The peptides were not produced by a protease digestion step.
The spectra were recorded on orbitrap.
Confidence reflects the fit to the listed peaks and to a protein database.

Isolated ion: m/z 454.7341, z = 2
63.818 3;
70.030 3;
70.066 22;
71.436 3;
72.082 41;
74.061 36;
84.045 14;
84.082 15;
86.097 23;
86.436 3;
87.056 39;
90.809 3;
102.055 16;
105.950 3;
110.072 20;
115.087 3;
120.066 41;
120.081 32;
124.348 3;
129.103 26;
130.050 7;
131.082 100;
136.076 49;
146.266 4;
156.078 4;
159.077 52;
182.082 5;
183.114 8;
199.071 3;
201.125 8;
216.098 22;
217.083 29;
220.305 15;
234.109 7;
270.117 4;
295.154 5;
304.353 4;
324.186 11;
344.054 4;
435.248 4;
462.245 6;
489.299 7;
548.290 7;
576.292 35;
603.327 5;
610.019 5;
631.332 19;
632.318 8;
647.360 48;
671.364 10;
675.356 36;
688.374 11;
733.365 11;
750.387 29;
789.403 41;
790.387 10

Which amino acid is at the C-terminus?
T, that is, threonine.

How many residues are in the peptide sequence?
8 residues.

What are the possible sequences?
SAFRNVNT
How sure: firm

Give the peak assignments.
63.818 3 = ?;
70.030 3 = ?;
70.066 22 = ?;
71.436 3 = ?;
72.082 41 = imm. V;
74.061 36 = imm. T;
84.045 14 = ?;
84.082 15 = ?;
86.097 23 = ?;
86.436 3 = ?;
87.056 39 = imm. N;
90.809 3 = ?;
102.055 16 = y1-18;
105.950 3 = ?;
110.072 20 = ?;
115.087 3 = ?;
120.066 41 = y1;
120.081 32 = imm. F;
124.348 3 = ?;
129.103 26 = ?;
130.050 7 = ?;
131.082 100 = a2;
136.076 49 = ?;
146.266 4 = ?;
156.078 4 = ?;
159.077 52 = b2;
182.082 5 = ?;
183.114 8 = ?;
199.071 3 = ?;
201.125 8 = ?;
216.098 22 = y2-18;
217.083 29 = y2-17;
220.305 15 = ?;
234.109 7 = y2;
270.117 4 = ?;
295.154 5 = ?;
304.353 4 = ?;
324.186 11 = ?;
344.054 4 = ?;
435.248 4 = ?;
462.245 6 = b4;
489.299 7 = ?;
548.290 7 = ?;
576.292 35 = b5;
603.327 5 = y5;
610.019 5 = ?;
631.332 19 = ?;
632.318 8 = ?;
647.360 48 = a6;
671.364 10 = ?;
675.356 36 = b6;
688.374 11 = ?;
733.365 11 = y6-17;
750.387 29 = y6;
789.403 41 = b7;
790.387 10 = ?

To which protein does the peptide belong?
DNA-directed RNA polymerase I subunit RPA1 (POLR1A, O95602), residues 1362 to 1369.

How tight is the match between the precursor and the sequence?
That is an error of +2.7 ppm, since the calculated m/z is 454.7329.

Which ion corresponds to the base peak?
The identity of the m/z 131.082 peak is a2: the first 2 residues (SA), charge 1+, minus CO.